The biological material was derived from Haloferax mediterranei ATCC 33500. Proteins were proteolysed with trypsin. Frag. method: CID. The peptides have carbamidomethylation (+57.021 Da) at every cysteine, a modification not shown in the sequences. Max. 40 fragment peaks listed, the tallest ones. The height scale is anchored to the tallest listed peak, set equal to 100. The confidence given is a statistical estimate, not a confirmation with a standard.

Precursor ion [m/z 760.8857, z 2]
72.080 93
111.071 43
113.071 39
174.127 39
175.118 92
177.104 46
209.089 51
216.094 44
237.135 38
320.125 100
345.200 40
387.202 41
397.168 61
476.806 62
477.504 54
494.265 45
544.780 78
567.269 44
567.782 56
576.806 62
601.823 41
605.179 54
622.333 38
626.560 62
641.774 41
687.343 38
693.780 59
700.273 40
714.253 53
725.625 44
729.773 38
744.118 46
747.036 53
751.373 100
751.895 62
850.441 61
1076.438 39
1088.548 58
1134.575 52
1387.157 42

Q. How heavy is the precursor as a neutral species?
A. 1519.757 Da, the result of (m/z minus 1.00728) times 2.

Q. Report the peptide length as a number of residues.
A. 13 amino acid residues.

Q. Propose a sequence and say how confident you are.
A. FGDITHVEANYVR [secure]

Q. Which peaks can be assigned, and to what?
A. 72.08 imm. V, 175.12 y1, 177.10 a2, 320.13 b3, 544.78 y9++, 622.33 y5, 687.34 y12++, 751.37 y6, 850.44 y7, 1088.55 y9